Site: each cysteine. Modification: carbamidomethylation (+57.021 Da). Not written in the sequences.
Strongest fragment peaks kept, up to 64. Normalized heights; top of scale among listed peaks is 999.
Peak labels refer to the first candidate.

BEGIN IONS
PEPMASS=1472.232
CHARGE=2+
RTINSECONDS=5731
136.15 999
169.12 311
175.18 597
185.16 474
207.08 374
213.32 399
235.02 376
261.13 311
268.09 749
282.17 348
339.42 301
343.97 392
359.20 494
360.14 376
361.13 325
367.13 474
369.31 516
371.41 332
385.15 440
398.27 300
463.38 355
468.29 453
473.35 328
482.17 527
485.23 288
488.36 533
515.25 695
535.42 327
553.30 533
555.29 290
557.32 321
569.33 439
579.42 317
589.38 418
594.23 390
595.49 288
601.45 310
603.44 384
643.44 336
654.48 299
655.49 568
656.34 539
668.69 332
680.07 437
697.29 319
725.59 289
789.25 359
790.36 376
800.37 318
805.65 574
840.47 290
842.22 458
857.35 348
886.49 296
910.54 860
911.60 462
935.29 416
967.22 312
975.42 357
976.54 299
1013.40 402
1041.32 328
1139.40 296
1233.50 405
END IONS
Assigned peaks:
mz,ion
169.12,b2-H2O
175.18,y1
359.20,y3
488.36,y4
557.32,b6
589.38,y5
975.42,y9
1233.50,y11
Peptide call: GETTPAVVETAALSAAIQEESVAETESPR
P(correct): 0.90
Mods: none
Molecular formula: C123H203N33O50
Calculated mass: 2942.4357 Da
Explained intensity: 13%
Bonds covered: 7 of 28
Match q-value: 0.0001
Precursor neutral mass: 2942.449 Da
Order not shown by the fragments: G1-A6, V7-Q18, S21-E24, S27-P28

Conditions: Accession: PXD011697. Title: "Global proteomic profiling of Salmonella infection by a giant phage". Sampled organism(s): Salmonella phage SPN3US. Sample conditions: material: cells; medium: M9CA medium with glucose. Proteolysis: trypsin. Note that the instrument was Orbitrap Fusion Lumos. Low-resolution MS/MS; allow 0.5 m/z on fragment masses.